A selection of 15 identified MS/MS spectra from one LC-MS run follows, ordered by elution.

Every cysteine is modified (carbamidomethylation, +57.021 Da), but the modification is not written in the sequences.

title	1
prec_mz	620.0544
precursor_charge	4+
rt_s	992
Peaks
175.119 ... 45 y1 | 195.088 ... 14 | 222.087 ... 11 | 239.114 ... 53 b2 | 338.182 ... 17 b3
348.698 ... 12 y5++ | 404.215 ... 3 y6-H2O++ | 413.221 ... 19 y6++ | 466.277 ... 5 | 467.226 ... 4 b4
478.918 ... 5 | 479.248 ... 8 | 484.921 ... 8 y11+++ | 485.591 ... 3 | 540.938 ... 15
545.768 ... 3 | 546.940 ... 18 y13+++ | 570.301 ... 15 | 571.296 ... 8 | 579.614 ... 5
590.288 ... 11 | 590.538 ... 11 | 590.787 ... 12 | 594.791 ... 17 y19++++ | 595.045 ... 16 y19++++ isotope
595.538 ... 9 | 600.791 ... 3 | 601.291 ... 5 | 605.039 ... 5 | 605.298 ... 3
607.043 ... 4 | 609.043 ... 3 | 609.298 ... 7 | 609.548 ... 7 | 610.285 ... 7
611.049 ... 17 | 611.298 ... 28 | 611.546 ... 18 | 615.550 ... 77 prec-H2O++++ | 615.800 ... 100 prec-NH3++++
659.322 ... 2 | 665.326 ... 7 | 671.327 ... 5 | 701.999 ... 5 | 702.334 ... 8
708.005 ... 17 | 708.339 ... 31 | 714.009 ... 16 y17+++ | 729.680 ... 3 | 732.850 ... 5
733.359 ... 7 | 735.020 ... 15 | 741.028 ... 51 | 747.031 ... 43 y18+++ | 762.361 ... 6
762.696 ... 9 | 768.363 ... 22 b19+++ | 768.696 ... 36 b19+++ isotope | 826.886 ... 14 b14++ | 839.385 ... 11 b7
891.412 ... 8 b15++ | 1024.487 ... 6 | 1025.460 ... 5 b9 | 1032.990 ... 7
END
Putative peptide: THVEKEDGEARERDEIRHDR
Conf.: high
Runners-up: -

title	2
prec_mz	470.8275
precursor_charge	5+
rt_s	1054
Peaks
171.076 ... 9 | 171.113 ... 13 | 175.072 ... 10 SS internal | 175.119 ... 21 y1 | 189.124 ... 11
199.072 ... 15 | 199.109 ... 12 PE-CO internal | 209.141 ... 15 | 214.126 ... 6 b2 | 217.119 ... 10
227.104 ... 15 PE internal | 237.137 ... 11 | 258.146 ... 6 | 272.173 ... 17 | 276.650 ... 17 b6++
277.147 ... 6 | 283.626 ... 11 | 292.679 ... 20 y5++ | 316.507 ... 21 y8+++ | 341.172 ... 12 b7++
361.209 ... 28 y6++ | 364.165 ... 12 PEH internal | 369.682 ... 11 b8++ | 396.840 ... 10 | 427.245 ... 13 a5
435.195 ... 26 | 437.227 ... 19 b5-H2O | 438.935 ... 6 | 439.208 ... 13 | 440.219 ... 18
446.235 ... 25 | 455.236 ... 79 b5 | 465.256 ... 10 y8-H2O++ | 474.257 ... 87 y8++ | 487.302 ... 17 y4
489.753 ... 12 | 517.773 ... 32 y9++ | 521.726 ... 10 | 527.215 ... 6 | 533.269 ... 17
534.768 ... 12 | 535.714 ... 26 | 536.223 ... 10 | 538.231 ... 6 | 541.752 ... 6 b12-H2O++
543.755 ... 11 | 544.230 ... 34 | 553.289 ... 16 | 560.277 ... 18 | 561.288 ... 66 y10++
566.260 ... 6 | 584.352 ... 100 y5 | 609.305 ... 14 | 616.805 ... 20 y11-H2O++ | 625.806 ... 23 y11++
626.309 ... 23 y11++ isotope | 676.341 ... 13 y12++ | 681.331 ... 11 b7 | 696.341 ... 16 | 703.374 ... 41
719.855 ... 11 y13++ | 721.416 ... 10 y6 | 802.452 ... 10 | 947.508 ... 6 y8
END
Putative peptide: GRGPSPEGSSSTESSPEHPPKSR
Conf.: very high
Runners-up: -

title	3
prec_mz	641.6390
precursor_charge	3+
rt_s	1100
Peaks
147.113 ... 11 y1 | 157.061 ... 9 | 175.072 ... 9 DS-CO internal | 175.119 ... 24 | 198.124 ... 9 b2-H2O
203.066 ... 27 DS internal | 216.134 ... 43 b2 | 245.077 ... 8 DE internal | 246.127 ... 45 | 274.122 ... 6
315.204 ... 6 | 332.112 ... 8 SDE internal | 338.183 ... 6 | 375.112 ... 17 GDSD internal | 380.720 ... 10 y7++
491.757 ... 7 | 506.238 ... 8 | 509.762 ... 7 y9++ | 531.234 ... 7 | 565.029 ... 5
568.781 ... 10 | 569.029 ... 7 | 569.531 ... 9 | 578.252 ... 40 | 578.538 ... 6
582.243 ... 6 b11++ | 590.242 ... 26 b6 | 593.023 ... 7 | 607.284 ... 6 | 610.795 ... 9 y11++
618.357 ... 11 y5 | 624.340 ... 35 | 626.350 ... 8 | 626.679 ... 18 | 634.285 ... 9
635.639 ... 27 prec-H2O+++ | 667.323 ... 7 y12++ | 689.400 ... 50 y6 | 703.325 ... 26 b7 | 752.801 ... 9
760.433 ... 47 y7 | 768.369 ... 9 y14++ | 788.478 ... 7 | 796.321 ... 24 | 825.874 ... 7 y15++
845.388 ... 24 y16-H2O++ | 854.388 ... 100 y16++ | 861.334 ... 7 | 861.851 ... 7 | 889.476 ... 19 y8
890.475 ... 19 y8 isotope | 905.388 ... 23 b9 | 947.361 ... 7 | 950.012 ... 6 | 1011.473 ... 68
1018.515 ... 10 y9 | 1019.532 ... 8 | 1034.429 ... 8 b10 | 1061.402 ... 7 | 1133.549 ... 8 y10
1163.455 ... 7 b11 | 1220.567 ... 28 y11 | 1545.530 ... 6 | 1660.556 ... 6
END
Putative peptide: SKGDSDISDEEAAQQSKK
Conf.: very high
Runners-up: -

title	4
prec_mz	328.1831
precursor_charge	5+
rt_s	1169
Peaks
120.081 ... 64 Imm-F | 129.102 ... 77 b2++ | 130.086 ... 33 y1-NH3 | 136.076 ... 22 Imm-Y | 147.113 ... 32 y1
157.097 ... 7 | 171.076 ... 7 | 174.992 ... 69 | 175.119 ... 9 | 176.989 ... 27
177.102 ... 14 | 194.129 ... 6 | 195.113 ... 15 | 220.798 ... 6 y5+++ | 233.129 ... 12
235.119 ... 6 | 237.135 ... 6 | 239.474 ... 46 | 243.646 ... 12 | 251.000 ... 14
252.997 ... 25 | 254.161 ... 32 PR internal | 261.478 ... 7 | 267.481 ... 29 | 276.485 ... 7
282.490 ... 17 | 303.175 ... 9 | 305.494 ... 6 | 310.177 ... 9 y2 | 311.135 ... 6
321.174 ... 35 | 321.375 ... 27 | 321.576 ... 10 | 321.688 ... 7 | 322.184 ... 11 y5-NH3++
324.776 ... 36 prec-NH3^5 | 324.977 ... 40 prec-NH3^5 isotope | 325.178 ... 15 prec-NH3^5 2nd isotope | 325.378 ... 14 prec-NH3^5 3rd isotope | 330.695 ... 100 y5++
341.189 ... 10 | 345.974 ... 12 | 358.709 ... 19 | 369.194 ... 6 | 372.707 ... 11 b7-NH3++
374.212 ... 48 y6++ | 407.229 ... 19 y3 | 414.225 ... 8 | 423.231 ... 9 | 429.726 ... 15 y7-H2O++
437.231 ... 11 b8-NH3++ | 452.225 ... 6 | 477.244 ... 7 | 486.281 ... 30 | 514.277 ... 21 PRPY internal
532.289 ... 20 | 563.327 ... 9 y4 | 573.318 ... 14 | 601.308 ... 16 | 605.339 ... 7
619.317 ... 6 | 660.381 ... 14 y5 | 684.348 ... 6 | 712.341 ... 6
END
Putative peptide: KKGDKGFESPRPYK
Conf.: very high
Runners-up: -

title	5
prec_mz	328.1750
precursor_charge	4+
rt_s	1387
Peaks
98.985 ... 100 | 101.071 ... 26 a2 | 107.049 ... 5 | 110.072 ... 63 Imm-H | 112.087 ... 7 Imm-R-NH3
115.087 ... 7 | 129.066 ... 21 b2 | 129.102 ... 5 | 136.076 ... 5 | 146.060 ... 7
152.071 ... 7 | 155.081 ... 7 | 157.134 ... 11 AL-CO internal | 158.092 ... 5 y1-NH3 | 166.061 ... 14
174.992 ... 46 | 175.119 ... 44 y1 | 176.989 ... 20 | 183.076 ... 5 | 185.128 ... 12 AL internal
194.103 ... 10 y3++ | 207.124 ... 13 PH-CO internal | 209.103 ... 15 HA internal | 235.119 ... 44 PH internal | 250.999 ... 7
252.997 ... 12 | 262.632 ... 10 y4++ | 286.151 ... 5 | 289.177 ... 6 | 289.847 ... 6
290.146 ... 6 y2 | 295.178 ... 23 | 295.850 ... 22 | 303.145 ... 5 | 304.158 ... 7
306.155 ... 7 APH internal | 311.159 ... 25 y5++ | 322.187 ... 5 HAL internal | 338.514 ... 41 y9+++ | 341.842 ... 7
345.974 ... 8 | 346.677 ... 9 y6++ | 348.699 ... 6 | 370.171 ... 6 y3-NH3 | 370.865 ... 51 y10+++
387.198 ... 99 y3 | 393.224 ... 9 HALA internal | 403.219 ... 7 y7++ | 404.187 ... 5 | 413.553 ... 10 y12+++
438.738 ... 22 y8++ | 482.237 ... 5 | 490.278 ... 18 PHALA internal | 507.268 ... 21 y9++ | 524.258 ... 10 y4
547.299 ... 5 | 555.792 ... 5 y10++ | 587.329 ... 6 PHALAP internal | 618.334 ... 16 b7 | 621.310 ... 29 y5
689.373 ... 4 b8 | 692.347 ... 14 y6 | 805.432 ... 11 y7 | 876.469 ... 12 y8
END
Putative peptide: AGAPHALAPHPDR
Conf.: very high
Runners-up: -

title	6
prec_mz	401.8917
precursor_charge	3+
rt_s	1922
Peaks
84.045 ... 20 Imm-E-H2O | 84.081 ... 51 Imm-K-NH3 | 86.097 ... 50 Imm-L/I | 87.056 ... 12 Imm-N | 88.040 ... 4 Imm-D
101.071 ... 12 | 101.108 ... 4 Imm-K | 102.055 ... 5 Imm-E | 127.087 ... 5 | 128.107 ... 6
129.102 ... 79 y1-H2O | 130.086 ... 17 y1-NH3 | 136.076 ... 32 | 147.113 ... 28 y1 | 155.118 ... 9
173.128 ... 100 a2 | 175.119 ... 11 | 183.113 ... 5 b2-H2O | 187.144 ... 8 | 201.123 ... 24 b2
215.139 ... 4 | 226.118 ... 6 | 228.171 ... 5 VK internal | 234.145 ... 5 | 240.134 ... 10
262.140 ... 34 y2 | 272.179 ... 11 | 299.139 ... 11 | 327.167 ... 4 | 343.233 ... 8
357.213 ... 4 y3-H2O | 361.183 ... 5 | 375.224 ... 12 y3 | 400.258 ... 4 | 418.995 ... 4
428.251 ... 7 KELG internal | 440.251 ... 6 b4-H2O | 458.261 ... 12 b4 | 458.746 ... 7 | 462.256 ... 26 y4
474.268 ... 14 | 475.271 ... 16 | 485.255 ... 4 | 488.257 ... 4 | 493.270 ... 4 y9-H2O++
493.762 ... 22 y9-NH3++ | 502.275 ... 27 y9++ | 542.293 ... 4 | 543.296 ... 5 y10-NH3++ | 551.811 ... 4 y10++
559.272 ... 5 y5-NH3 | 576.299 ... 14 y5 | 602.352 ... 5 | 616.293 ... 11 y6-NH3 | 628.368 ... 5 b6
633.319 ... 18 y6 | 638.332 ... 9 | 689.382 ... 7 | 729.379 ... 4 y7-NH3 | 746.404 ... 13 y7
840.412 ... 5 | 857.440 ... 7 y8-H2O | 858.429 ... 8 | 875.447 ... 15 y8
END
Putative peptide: TVKELGNSLDK
Conf.: very high
Runners-up: -

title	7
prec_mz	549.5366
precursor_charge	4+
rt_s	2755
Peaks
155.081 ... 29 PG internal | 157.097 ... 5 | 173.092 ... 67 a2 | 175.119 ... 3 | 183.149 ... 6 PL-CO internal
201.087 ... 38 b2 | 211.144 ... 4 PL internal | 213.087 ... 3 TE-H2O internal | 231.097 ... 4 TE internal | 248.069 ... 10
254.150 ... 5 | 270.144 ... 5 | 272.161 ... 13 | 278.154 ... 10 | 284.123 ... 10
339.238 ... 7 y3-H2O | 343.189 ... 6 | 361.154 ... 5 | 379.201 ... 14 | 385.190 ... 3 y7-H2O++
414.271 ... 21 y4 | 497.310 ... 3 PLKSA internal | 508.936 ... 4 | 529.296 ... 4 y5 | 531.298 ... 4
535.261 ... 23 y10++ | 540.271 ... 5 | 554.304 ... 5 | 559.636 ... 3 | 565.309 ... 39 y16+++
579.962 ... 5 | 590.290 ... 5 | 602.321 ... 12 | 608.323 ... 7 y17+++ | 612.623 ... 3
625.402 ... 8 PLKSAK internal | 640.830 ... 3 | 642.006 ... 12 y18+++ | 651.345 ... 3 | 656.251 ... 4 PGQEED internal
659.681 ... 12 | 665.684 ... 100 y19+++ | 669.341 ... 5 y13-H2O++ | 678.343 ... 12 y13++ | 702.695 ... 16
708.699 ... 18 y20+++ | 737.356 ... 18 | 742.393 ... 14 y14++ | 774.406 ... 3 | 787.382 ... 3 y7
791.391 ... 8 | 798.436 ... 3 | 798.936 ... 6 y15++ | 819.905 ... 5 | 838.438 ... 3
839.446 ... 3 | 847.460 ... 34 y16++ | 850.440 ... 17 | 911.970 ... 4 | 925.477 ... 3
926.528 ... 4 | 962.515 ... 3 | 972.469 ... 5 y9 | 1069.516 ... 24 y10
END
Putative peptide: AEATEPLKSAKPGQEEDGPLK
Conf.: very high
Runners-up: -

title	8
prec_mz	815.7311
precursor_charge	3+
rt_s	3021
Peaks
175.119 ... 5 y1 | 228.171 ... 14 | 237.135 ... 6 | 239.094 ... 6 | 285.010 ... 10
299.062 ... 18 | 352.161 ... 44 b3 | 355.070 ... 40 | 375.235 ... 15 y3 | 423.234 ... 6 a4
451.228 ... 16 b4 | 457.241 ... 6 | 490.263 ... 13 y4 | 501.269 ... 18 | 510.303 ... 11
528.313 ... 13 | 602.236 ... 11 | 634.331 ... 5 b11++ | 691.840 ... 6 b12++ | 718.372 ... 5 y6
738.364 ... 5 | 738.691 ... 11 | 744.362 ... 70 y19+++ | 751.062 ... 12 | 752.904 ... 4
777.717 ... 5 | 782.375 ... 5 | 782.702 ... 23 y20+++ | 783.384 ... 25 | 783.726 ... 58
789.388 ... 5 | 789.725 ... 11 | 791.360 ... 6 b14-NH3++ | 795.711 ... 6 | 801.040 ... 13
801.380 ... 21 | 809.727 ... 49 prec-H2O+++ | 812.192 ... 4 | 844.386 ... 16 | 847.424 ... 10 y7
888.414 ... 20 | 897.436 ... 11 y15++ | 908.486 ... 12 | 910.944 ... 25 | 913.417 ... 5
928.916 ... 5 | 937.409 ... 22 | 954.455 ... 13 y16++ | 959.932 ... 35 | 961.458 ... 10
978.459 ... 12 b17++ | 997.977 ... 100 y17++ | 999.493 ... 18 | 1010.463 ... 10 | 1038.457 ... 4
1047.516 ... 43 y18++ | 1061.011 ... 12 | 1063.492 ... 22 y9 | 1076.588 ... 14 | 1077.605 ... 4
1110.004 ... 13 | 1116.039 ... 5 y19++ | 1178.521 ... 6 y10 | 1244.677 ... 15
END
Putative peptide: VDHVSNYRAPKDSEEIDDVTR
Conf.: very high
Runners-up: -

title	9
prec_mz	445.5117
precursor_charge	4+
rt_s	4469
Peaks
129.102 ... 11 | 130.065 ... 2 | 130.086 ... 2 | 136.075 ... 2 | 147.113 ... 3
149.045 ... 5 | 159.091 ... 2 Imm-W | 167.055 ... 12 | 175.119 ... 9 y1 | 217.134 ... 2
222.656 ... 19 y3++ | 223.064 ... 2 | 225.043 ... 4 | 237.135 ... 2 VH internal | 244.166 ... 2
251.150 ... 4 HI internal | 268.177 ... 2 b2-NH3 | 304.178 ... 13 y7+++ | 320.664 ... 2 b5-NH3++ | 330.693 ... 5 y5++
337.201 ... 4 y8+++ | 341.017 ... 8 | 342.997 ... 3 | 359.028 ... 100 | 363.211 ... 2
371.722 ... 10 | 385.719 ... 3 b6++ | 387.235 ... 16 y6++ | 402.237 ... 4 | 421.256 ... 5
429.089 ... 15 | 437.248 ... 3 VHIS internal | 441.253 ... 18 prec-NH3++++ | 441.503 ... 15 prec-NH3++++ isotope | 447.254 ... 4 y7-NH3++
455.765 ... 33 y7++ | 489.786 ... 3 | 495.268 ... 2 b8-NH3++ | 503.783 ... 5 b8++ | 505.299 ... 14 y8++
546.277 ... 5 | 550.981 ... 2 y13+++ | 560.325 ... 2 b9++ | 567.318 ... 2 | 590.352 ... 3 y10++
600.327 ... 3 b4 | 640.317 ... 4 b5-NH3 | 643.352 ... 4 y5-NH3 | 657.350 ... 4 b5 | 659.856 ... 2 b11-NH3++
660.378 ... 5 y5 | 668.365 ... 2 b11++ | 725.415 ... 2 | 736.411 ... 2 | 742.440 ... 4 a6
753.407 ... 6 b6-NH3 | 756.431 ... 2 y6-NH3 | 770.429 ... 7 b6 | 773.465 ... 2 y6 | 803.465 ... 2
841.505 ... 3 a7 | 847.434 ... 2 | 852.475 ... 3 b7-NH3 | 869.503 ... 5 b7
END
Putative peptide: KRWEGLVHISELRR
Conf.: very high
Runners-up: -

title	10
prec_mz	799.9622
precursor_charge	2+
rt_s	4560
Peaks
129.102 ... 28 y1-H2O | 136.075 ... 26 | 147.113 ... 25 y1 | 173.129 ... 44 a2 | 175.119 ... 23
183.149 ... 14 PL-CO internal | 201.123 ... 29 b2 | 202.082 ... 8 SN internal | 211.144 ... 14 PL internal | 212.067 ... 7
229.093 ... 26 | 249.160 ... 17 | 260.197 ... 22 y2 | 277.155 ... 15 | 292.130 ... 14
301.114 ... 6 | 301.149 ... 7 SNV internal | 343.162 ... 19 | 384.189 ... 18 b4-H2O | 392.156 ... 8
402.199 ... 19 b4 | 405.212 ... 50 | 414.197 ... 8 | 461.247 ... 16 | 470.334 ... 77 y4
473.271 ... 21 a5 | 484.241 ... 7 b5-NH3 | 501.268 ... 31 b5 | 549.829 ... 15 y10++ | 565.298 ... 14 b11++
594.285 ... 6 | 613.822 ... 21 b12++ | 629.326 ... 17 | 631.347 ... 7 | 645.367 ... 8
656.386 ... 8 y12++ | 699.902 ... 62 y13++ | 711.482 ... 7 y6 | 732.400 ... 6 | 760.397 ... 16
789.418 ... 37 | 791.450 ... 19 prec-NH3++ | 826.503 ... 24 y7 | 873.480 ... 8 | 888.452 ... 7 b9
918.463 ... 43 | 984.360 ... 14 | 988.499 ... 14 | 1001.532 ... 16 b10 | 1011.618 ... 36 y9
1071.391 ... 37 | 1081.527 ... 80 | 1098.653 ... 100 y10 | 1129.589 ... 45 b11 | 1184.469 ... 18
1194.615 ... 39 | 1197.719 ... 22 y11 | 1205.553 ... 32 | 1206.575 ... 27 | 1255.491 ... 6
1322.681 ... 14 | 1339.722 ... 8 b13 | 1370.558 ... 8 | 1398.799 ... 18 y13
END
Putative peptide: SISNVSGKDIQPLIK
Conf.: very high
Runners-up: -

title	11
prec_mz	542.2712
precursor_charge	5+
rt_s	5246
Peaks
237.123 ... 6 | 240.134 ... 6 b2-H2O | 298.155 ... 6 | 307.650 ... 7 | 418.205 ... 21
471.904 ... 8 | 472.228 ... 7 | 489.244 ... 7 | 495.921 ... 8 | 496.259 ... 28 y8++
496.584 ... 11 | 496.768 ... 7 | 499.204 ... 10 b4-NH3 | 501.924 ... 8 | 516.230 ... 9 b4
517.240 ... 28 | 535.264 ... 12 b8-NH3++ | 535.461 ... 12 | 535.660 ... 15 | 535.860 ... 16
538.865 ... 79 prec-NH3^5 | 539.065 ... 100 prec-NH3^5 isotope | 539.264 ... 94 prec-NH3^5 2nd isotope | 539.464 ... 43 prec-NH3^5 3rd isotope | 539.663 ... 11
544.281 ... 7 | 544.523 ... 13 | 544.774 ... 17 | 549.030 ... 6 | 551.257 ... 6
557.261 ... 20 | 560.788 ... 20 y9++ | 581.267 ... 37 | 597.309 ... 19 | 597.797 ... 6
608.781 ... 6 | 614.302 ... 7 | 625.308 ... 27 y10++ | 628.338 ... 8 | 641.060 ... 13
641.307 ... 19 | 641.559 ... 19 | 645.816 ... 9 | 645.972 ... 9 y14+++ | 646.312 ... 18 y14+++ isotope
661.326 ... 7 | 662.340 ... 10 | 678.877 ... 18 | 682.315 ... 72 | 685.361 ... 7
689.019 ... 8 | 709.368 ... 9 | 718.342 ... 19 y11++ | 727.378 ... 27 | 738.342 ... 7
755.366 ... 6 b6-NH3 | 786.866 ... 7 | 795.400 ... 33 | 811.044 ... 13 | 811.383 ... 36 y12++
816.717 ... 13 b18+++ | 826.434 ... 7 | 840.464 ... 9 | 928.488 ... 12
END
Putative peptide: KEEEQKWKWWEEERYPEGIK
Conf.: high
Runners-up: -

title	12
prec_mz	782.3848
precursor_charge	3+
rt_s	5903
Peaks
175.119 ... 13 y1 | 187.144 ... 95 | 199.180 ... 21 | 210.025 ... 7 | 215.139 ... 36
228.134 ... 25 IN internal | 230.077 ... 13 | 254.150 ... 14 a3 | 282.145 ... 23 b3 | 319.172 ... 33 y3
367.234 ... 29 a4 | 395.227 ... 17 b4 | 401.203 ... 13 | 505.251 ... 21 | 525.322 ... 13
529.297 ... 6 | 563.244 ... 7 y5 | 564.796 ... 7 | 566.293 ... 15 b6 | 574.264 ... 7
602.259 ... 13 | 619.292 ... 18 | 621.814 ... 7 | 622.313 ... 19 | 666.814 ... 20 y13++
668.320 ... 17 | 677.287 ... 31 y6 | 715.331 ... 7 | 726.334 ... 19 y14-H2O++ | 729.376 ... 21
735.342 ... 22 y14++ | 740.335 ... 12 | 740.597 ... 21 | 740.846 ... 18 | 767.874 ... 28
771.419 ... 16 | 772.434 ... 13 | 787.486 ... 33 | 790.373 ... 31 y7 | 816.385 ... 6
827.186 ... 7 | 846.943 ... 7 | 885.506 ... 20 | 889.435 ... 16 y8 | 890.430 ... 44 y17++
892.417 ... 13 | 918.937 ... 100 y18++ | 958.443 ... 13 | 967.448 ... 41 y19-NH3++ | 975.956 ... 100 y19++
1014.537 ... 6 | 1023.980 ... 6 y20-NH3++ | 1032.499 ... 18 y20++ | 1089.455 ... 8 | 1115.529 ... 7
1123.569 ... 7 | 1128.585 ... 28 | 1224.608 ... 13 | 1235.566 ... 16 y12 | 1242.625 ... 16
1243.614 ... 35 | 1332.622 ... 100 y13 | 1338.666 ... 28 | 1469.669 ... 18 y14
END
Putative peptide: [-17.0265]-QAVINGPNVHPGASMVINEDGSR
Conf.: very high
Runners-up: -

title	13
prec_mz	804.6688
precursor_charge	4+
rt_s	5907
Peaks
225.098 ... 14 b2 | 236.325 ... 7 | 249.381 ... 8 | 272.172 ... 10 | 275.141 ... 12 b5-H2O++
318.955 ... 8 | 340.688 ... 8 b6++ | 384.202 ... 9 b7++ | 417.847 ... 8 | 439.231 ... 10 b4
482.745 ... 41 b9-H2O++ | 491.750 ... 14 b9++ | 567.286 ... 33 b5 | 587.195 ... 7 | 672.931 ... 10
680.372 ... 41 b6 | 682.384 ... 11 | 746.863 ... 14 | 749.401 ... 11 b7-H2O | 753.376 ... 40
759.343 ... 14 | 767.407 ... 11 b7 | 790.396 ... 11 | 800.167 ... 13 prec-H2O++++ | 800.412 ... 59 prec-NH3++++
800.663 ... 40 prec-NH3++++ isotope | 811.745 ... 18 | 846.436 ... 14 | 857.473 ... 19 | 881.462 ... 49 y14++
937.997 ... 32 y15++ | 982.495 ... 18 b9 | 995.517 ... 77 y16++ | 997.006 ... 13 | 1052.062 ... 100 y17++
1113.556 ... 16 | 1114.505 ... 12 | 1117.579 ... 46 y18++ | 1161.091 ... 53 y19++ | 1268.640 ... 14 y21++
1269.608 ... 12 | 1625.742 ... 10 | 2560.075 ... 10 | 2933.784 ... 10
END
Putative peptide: HSLTQISQSMLDLCDEKLKEKEDKLAR
Conf.: high
Runners-up: -

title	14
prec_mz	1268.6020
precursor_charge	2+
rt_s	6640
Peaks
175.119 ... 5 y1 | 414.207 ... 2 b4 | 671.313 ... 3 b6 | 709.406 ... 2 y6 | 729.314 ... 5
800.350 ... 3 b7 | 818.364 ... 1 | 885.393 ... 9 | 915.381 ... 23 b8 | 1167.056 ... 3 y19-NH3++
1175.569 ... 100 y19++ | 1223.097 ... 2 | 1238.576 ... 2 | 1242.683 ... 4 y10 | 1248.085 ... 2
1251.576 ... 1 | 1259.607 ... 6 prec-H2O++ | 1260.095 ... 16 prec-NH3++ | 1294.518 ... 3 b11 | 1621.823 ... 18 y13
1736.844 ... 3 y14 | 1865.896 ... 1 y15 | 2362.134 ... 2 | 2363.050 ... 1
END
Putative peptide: ADARQEEDSYEIFICHANVIR
Conf.: high
Runners-up: -

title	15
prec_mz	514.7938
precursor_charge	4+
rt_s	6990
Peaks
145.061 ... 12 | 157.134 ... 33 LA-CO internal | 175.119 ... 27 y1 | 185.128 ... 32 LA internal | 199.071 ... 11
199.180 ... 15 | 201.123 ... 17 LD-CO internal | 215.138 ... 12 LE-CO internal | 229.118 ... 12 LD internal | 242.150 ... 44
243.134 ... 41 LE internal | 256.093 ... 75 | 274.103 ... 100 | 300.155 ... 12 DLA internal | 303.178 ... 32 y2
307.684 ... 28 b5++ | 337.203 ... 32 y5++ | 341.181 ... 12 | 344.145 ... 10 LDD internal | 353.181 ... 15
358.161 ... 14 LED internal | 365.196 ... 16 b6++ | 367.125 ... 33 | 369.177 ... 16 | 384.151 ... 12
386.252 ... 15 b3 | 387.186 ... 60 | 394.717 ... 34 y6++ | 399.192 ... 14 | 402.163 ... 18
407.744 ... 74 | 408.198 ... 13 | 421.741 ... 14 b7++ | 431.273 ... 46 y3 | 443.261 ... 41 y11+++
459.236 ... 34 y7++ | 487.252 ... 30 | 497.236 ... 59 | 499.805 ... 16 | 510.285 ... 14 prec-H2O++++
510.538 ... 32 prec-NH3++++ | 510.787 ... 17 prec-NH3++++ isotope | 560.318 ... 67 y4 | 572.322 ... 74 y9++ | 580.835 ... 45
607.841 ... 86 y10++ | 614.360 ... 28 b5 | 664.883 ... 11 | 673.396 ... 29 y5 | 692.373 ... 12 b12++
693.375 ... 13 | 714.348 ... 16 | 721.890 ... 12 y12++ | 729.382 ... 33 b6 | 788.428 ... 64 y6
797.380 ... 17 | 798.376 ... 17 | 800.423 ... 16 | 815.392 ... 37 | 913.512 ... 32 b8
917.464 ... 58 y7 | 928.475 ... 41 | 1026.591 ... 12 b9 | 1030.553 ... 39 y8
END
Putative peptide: RTKLDDLALLEDLEKQR
Conf.: very high
Runners-up: -

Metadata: The sample originates from Homo sapiens. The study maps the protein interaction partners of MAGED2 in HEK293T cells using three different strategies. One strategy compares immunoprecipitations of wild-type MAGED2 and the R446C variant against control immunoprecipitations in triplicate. Protease: trypsin. Fragmented by HCD.